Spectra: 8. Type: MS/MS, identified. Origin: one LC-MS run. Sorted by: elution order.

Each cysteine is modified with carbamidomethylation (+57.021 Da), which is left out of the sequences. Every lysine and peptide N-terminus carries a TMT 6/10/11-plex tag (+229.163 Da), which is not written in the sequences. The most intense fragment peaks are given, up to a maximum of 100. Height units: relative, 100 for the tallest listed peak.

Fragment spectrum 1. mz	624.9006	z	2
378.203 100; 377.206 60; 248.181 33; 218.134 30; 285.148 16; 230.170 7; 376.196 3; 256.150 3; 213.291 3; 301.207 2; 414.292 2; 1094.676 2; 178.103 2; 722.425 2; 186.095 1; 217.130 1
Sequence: ALITTGSK
Est. probability: 0.90
Assigned peaks:
| m/z | ion |
|---|---|
| 722.425 | y5 |
| 301.207 | b1 |
| 414.292 | b2 |
| 230.170 | cleaved tag |

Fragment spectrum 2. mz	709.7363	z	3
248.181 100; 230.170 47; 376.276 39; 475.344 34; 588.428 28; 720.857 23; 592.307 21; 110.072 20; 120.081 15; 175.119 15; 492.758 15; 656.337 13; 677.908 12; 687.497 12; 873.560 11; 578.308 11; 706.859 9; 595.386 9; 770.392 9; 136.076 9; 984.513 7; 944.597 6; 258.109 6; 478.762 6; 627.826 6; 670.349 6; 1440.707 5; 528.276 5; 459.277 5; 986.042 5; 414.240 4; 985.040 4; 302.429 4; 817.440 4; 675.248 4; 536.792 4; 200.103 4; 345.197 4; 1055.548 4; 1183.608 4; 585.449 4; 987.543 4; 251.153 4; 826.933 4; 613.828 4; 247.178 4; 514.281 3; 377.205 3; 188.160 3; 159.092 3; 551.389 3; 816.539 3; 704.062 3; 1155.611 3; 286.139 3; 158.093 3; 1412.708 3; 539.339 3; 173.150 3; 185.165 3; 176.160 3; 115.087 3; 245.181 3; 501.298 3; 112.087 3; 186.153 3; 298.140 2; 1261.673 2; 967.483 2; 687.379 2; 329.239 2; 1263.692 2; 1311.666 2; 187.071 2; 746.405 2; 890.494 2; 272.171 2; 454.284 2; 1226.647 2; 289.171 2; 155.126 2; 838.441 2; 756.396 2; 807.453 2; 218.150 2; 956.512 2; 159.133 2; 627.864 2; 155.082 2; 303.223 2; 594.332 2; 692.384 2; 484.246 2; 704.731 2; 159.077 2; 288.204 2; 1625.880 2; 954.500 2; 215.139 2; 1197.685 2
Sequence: DRWPAEAQAGEVIVK
Est. probability: 0.99
Assigned peaks:
| m/z | ion |
|---|---|
| 376.276 | y1 |
| 475.344 | y2 |
| 588.428 | y3 |
| 687.497 | y4 |
| 816.539 | y5 |
| 873.560 | y6 |
| 944.597 | y7 |
| 345.197 | b1 |
| 501.298 | b2 |
| 251.153 | b2^2+ |
| 687.379 | b3 |
| 984.513 | b6 |
| 492.758 | b6^2+ |
| 1055.548 | b7 |
| 528.276 | b7^2+ |
| 1183.608 | b8 |
| 592.307 | b8^2+ |
| 627.826 | b9^2+ |
| 1311.666 | b10 |
| 656.337 | b10^2+ |
| 1440.707 | b11 |
| 720.857 | b11^2+ |
| 770.392 | b12^2+ |
| 826.933 | b13^2+ |
| 627.864 | y10-H2O^2+ |
| 670.349 | b3-NH3 |
| 838.441 | b5-NH3 |
| 967.483 | b6-NH3 |
| 484.246 | b6-NH3^2+ |
| 956.512 | a6 |
| 1155.611 | a8 |
| 1412.708 | a11 |
| 704.062 | p-NH3^3+ |
| 159.077 | GE-CO internal |
| 187.071 | GE internal |
| 200.103 | AQ internal |
| 258.109 | AGE internal |
| 286.139 | GEV internal |
| 298.140 | PAE internal |
| 112.087 | imm R-NH3 |
| 159.092 | imm W |
| 230.170 | cleaved tag |

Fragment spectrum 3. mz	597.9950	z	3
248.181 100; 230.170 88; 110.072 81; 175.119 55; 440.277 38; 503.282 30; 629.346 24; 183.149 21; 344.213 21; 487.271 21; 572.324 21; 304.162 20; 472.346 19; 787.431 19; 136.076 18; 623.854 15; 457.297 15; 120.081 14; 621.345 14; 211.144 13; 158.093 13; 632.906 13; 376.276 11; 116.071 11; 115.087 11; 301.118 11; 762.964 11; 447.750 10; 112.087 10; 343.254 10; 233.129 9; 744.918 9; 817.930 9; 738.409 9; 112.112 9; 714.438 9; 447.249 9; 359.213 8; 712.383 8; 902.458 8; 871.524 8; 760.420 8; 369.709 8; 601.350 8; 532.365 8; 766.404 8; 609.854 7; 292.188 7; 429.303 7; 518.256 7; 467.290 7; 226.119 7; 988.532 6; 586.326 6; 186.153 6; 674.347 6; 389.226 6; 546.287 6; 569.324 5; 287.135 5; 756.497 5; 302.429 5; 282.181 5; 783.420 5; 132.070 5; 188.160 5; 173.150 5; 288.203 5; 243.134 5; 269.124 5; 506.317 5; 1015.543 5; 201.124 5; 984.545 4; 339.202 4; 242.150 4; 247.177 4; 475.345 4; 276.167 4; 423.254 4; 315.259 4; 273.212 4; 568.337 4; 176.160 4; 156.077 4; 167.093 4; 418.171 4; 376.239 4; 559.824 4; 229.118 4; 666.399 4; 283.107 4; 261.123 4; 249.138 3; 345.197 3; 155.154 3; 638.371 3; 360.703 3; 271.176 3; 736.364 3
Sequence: IYDRLDIQLEER
Est. probability: 0.99
Assigned peaks:
| m/z | ion |
|---|---|
| 175.119 | y1 |
| 304.162 | y2 |
| 546.287 | y4 |
| 674.347 | y5 |
| 787.431 | y6 |
| 902.458 | y7 |
| 1015.543 | y8 |
| 586.326 | y9^2+ |
| 343.254 | b1 |
| 506.317 | b2 |
| 621.345 | b3 |
| 389.226 | b4^2+ |
| 503.282 | b6^2+ |
| 559.824 | b7^2+ |
| 623.854 | b8^2+ |
| 744.918 | b10^2+ |
| 158.093 | y1-NH3 |
| 287.135 | y2-NH3 |
| 760.420 | b4-NH3 |
| 988.532 | b6-NH3 |
| 315.259 | a1 |
| 112.087 | imm R-NH3 |
| 136.076 | imm Y |
| 230.170 | cleaved tag |

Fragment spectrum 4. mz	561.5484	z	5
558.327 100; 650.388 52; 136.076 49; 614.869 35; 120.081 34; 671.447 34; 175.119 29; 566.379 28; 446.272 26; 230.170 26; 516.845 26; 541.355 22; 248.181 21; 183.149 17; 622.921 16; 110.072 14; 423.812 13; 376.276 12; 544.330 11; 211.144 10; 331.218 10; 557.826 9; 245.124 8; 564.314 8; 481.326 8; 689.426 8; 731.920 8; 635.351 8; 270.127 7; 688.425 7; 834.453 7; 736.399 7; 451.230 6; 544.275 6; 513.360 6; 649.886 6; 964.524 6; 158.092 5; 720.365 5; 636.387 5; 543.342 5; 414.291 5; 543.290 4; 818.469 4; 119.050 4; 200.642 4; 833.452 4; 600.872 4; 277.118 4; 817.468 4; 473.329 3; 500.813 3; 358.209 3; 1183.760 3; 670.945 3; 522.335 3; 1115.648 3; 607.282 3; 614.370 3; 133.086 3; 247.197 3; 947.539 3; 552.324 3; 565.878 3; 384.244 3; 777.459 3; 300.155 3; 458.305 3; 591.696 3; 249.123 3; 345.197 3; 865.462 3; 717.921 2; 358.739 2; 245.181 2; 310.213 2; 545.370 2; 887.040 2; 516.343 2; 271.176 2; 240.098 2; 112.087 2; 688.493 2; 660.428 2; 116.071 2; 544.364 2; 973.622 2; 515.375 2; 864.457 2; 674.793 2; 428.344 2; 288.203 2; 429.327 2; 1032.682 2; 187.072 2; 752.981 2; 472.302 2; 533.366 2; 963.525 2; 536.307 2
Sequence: KEGGLGDLAYPLVADLKK
Est. probability: 0.99
Assigned peaks:
| m/z | ion |
|---|---|
| 376.276 | y1 |
| 245.181 | y2^3+ |
| 423.812 | y3^2+ |
| 481.326 | y4^2+ |
| 1032.682 | y5 |
| 516.845 | y5^2+ |
| 566.379 | y6^2+ |
| 622.921 | y7^2+ |
| 671.447 | y8^2+ |
| 752.981 | y9^2+ |
| 358.739 | b2^2+ |
| 472.302 | b5^2+ |
| 500.813 | b6^2+ |
| 1115.648 | b7 |
| 558.327 | b7^2+ |
| 614.869 | b8^2+ |
| 650.388 | b9^2+ |
| 731.920 | b10^2+ |
| 183.149 | PL-CO internal |
| 187.072 | EG internal |
| 211.144 | PL internal |
| 300.155 | DLA internal |
| 310.213 | PLV internal |
| 136.076 | imm Y |
| 230.170 | cleaved tag |

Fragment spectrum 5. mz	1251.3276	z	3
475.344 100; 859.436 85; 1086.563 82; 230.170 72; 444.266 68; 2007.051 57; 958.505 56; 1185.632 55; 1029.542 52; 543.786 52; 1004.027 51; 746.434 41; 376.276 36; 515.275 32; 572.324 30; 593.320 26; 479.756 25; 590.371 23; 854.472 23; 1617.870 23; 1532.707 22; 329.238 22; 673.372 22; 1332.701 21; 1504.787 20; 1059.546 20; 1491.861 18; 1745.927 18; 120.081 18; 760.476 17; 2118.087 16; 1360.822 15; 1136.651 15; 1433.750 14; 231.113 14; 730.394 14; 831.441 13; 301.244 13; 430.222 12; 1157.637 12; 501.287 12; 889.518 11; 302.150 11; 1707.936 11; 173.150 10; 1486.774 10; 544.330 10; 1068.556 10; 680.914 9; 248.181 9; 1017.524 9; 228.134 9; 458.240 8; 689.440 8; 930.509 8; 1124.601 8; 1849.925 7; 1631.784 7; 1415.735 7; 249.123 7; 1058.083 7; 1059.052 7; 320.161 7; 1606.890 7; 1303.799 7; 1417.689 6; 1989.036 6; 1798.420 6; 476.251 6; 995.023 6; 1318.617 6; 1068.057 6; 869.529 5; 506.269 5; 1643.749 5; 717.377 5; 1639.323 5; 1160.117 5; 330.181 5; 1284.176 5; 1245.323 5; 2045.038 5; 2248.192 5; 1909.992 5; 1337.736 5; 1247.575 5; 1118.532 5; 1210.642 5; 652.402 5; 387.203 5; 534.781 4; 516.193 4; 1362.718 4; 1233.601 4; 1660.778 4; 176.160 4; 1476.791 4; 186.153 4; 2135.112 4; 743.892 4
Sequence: VDGATGEVAGVFTAIQPSDTDMGGKEAVDVK
Est. probability: 0.99
Assigned peaks:
| m/z | ion |
|---|---|
| 376.276 | y1 |
| 475.344 | y2 |
| 590.371 | y3 |
| 689.440 | y4 |
| 760.476 | y5 |
| 889.518 | y6 |
| 1303.799 | y8 |
| 652.402 | y8^2+ |
| 1360.822 | y9 |
| 680.914 | y9^2+ |
| 1491.861 | y10 |
| 746.434 | y10^2+ |
| 1606.890 | y11 |
| 1707.936 | y12 |
| 854.472 | y12^2+ |
| 1909.992 | y14 |
| 2007.051 | y15 |
| 1004.027 | y15^2+ |
| 2135.112 | y16 |
| 1068.057 | y16^2+ |
| 2248.192 | y17 |
| 1124.601 | y17^2+ |
| 1160.117 | y18^2+ |
| 1210.642 | y19^2+ |
| 1284.176 | y20^2+ |
| 329.238 | b1 |
| 444.266 | b2 |
| 501.287 | b3 |
| 572.324 | b4 |
| 673.372 | b5 |
| 730.394 | b6 |
| 859.436 | b7 |
| 958.505 | b8 |
| 1029.542 | b9 |
| 1086.563 | b10 |
| 1185.632 | b11 |
| 1332.701 | b12 |
| 1433.750 | b13 |
| 1504.787 | b14 |
| 1617.870 | b15 |
| 1745.927 | b16 |
| 2045.038 | b19 |
| 1639.323 | b29^2+ |
| 1989.036 | y15-H2O |
| 995.023 | y15-H2O^2+ |
| 2118.087 | y16-NH3 |
| 1059.052 | y16-H2O^2+ |
| 1059.546 | y16-NH3^2+ |
| 1068.556 | b10-H2O |
| 1415.735 | b13-H2O |
| 1486.774 | b14-H2O |
| 301.244 | a1 |
| 544.330 | a4 |
| 831.441 | a7 |
| 930.509 | a8 |
| 1157.637 | a11 |
| 1476.791 | a14 |
| 1245.323 | p-H2O^3+ |
| 228.134 | VAG internal |
| 231.113 | FT-H2O internal |
| 249.123 | FT internal |
| 302.150 | FTA-H2O internal |
| 320.161 | FTA internal |
| 516.193 | PSDTD internal |
| 120.081 | imm F |
| 230.170 | cleaved tag |

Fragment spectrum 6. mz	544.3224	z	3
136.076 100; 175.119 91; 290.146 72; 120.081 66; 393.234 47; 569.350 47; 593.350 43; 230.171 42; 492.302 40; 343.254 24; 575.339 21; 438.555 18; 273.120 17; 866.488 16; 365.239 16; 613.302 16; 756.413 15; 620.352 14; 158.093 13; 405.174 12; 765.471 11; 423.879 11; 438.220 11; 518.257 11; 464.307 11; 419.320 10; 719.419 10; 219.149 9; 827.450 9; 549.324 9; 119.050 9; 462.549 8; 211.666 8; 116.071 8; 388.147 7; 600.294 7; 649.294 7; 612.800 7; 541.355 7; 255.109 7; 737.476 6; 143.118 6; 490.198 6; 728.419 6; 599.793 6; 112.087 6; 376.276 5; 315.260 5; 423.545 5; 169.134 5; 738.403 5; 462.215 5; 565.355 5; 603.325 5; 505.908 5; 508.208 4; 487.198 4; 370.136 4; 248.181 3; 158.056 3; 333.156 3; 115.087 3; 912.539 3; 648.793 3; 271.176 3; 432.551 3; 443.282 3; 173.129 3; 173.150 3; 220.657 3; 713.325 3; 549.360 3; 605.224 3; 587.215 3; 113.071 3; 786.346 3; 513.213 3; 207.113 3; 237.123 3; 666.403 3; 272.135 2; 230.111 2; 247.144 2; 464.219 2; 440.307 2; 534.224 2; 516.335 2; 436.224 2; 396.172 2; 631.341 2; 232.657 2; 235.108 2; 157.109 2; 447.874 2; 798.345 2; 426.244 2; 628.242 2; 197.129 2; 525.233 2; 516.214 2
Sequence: LPEPVFVQGFIR
Est. probability: 0.99
Assigned peaks:
| m/z | ion |
|---|---|
| 175.119 | y1 |
| 620.352 | y5 |
| 719.419 | y6 |
| 866.488 | y7 |
| 343.254 | b1 |
| 440.307 | b2 |
| 569.350 | b3 |
| 666.403 | b4 |
| 765.471 | b5 |
| 912.539 | b6 |
| 157.109 | y1-H2O |
| 158.093 | y1-NH3 |
| 271.176 | y2-NH3 |
| 603.325 | y5-NH3 |
| 315.260 | a1 |
| 541.355 | a3 |
| 737.476 | a5 |
| 333.156 | QGF internal |
| 112.087 | imm R-NH3 |
| 120.081 | imm F |
| 230.171 | cleaved tag |

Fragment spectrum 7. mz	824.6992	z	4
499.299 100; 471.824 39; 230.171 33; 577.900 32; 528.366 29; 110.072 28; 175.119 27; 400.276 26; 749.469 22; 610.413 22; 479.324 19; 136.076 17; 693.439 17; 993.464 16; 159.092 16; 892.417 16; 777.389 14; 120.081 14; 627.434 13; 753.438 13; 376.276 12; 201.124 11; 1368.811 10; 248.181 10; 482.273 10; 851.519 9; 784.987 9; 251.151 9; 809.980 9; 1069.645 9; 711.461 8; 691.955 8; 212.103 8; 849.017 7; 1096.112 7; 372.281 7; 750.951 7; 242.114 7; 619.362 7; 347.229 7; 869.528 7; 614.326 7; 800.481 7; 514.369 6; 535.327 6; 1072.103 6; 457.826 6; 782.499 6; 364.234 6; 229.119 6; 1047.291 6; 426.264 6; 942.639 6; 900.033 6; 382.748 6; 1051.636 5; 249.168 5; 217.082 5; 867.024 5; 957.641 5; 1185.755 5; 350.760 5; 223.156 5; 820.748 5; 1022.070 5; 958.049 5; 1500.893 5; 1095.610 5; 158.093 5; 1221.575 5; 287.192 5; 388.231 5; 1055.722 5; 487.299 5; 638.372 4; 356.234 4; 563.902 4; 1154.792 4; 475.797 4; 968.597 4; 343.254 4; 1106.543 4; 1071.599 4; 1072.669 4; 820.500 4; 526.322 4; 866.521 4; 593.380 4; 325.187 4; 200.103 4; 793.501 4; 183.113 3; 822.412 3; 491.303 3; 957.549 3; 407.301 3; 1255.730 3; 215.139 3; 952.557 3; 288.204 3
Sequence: GLPITASVTWLHLLGNTADLTDYDPNLR
Est. probability: 0.99
Assigned peaks:
| m/z | ion |
|---|---|
| 175.119 | y1 |
| 288.204 | y2 |
| 499.299 | y4 |
| 614.326 | y5 |
| 777.389 | y6 |
| 892.417 | y7 |
| 993.464 | y8 |
| 1106.543 | y9 |
| 1221.575 | y10 |
| 287.192 | b1 |
| 400.276 | b2 |
| 610.413 | b4 |
| 711.461 | b5 |
| 782.499 | b6 |
| 869.528 | b7 |
| 968.597 | b8 |
| 1069.645 | b9 |
| 1255.730 | b10 |
| 1368.811 | b11 |
| 753.438 | b12^2+ |
| 809.980 | b13^2+ |
| 866.521 | b14^2+ |
| 1095.610 | b19^2+ |
| 158.093 | y1-NH3 |
| 482.273 | y4-NH3 |
| 851.519 | b7-H2O |
| 1051.636 | b9-H2O |
| 372.281 | a2 |
| 183.113 | VT-H2O internal |
| 201.124 | VT internal |
| 212.103 | PN internal |
| 215.139 | IT internal |
| 217.082 | TD internal |
| 223.156 | LH-CO internal |
| 229.119 | DL internal |
| 251.151 | LH internal |
| 325.187 | PNL internal |
| 364.234 | LHL internal |
| 110.072 | imm H |
| 136.076 | imm Y |
| 159.092 | imm W |
| 230.171 | cleaved tag |
| 867.024 | b14^2+ iso1 |
| 1096.112 | b19^2+ iso1 |

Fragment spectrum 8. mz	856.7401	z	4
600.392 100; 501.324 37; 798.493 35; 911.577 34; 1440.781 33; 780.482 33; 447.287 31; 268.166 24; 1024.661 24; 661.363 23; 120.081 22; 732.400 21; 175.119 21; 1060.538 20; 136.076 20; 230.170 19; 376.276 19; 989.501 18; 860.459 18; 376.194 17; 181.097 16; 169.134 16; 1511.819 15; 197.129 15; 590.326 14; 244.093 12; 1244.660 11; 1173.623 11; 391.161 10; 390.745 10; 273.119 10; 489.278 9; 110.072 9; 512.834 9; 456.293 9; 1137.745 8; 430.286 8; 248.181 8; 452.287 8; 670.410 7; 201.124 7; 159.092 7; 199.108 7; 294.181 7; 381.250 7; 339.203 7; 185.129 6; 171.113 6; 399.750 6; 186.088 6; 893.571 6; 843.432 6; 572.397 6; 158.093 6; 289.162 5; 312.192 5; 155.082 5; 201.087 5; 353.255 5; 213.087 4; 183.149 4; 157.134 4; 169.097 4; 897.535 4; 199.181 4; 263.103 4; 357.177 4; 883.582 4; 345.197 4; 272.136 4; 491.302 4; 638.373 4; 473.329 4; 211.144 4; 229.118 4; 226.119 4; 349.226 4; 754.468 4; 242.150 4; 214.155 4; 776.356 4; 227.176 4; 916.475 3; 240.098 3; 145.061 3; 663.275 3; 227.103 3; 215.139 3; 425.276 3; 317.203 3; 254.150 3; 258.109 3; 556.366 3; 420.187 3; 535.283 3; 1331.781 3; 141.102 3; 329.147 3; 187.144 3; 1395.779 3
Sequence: SIAVPTLLISGQFDQIAPVALAEQAATLSNR
Est. probability: 0.90
Assigned peaks:
| m/z | ion |
|---|---|
| 175.119 | y1 |
| 289.162 | y2 |
| 376.194 | y3 |
| 489.278 | y4 |
| 590.326 | y5 |
| 661.363 | y6 |
| 732.400 | y7 |
| 860.459 | y8 |
| 989.501 | y9 |
| 1060.538 | y10 |
| 1173.623 | y11 |
| 1244.660 | y12 |
| 1440.781 | y14 |
| 1511.819 | y15 |
| 317.203 | b1 |
| 430.286 | b2 |
| 501.324 | b3 |
| 600.392 | b4 |
| 798.493 | b6 |
| 911.577 | b7 |
| 1024.661 | b8 |
| 1137.745 | b9 |
| 158.093 | y1-NH3 |
| 272.136 | y2-NH3 |
| 843.432 | y8-NH3 |
| 780.482 | b6-H2O |
| 893.571 | b7-H2O |
| 473.329 | a3 |
| 572.397 | a4 |
| 883.582 | a7 |
| 141.102 | AP-CO internal |
| 145.061 | SG internal |
| 157.134 | IA-CO internal |
| 169.097 | AP internal |
| 169.134 | VP-CO internal |
| 171.113 | AV internal |
| 181.097 | PT-H2O internal |
| 185.129 | IA internal |
| 186.088 | GQ internal |
| 187.144 | TL-CO internal |
| 197.129 | VP internal |
| 199.108 | PT internal |
| 199.181 | LL-CO internal |
| 201.087 | AE internal |
| 201.124 | IS internal |
| 214.155 | QI-CO internal |
| 215.139 | TL internal |
| 227.176 | LL internal |
| 240.098 | EQ-H2O internal |
| 242.150 | QI internal |
| 244.093 | DQ internal |
| 258.109 | EQ internal |
| 263.103 | FD internal |
| 268.166 | AVP internal |
| 273.119 | SGQ internal |
| 294.181 | PTL-H2O internal |
| 312.192 | PTL internal |
| 329.147 | AEQ internal |
| 339.203 | APVA internal |
| 357.177 | DQI internal |
| 381.250 | IAVP internal |
| 391.161 | QFD internal |
| 420.187 | SGQF internal |
| 425.276 | PTLL internal |
| 452.287 | PVALA internal |
| 120.081 | imm F |
| 230.170 | cleaved tag |

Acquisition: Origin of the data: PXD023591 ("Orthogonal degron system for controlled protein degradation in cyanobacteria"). Source organism: Synechococcus elongatus PCC 7942 = FACHB-805. The study installs and optimizes an orthogonal degron system for inducible, controlled protein degradation in the cyanobacterium Synechococcus elongatus PCC 7942. Proteome-wide effects were assessed by TMT-labelled quantitative proteomics comparing uninduced cultures with cultures induced for 2 h and 4 h, three replicates each, all multiplexed in one run. Sample details: strain: PCC 7942; method: TMT labelling, nanoLC-MS/MS Q Exactive HF-X, HCD DDA; mixed conditions: uninduced, 2 h induced, 4 h induced degron system (3 replicates each). Protease for the digest: trypsin.